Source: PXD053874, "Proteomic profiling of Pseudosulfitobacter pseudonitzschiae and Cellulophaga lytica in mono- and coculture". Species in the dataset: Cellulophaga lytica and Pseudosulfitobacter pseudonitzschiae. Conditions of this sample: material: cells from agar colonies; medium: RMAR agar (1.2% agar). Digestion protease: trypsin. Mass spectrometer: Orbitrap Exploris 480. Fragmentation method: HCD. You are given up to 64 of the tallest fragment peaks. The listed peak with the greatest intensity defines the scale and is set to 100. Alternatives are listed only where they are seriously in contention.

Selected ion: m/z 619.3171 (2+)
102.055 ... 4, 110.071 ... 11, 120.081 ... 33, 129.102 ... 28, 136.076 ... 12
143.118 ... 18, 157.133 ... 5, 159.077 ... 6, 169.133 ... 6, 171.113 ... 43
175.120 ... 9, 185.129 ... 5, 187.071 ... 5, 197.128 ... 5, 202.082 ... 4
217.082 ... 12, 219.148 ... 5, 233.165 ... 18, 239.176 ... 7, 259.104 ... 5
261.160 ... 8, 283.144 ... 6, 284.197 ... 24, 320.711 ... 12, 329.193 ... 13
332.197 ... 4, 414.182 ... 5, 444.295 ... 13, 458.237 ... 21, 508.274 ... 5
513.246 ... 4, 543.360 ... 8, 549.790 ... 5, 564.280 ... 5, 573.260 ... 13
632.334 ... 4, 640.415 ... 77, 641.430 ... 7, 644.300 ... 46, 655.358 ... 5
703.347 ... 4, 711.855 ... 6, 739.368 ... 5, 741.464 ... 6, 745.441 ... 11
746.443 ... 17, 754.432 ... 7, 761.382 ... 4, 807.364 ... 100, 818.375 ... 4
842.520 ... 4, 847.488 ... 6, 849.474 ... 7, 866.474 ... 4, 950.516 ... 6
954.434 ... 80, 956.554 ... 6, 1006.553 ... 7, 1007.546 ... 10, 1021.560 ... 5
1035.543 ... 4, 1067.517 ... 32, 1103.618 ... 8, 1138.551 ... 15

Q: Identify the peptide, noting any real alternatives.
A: VALFYADEGPR
Confidence: firm

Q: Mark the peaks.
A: y1 = 175.120, y3 = 329.193, y4 = 458.237, y5 = 573.260, y6 = 644.300, y7 = 807.364, y8 = 954.434, y9 = 1067.517, y10 = 1138.551, b2 = 171.113, b3 = 284.197, a2 = 143.118, int(AL-CO) = 157.133, int(AD-CO) = 159.077, int(AL) = 185.129, int(AD) = 187.071, int(LF-CO) = 233.165, int(LF) = 261.160, int(ALF) = 332.197, imm E = 102.055, imm F = 120.081, imm Y = 136.076